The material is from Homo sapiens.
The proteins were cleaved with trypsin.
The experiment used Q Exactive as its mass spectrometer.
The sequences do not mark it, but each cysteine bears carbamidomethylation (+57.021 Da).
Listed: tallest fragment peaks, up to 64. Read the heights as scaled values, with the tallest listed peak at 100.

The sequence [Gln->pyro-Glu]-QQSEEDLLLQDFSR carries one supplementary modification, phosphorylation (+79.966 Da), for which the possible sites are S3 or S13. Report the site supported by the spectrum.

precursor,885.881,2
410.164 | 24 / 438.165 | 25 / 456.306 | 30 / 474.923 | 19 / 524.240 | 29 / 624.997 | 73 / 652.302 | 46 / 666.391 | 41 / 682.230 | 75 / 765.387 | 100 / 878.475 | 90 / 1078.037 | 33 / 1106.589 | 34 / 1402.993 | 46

The site turns out to be S3: [Gln->pyro-Glu]-QQS[Phospho]EEDLLLQDFSR. What is seen for y5 at 652.302, y6 at 765.387 and y7 at 878.475 fits S3 and does not fit S13.

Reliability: high
Peak identities: 524.240 y4 | 652.302 y5 | 765.387 y6 | 878.475 y7 | 1106.589 y9 | 438.165 b4-H3PO4 | 682.230 b6-H3PO4